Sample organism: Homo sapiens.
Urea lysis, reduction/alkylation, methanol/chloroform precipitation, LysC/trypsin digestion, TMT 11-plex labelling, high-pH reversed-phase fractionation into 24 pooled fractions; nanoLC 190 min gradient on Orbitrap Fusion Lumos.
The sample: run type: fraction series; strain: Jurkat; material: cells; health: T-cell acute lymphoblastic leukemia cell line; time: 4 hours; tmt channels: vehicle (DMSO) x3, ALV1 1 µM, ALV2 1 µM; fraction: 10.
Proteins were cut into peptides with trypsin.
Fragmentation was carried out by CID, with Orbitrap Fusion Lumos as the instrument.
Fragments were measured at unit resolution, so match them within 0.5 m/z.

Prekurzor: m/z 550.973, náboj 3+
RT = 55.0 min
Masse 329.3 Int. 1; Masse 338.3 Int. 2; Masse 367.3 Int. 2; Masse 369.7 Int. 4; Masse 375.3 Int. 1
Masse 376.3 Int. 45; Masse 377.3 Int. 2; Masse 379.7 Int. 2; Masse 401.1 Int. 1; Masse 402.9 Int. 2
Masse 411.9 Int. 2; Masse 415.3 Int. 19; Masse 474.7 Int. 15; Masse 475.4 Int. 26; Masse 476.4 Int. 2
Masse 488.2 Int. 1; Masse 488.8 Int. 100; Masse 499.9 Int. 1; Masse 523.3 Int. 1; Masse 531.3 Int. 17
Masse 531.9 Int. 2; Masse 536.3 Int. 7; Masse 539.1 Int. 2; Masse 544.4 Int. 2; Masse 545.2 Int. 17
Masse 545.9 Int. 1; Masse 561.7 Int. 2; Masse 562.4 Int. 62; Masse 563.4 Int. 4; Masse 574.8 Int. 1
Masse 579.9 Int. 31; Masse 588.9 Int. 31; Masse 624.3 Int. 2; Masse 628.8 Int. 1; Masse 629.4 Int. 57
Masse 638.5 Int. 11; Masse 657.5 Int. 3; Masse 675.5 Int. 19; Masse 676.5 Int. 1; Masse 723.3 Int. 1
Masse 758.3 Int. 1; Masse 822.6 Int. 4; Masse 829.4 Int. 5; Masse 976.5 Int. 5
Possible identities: {"(tmt)-HSSGC(cam)AFLSVK(tmt)": 0.99}
Mods: a TMT 6/10/11-plex tag on the N-terminus, carbamidomethylation on C5 and a TMT 6/10/11-plex tag on K11; Molecular formula: C67[13C]8H121N17[15N]2O20S; Calculated monoisotopic mass: 1649.8965 Da; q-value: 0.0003; Source protein: Baculoviral IAP repeat-containing protein 5 (BIRC5, O15392); Protein positions: 80-90; Protein's organism: Homo sapiens; Precursor neutral mass: 1649.897 Da
Peak assignments: 488.8 (b7++), 562.4 (y3), 629.4 (b10-H2O++), 376.3 (y1), 579.9 (b9-H2O++), 588.9 (b9++), 475.4 (y2), 675.5 (y4), 415.3 (b6++), 638.5 (b10++), 536.3 (b8-H2O++), 829.4 (b6), 976.5 (b7), 563.4 (y3 M+1), 822.6 (y5), 657.5 (y4-H2O), 379.7 (b5++), 377.3 (y1 M+1), 338.3 (y4++), 411.9 (y5++), 476.4 (y2 M+1), 676.5 (y4 M+1)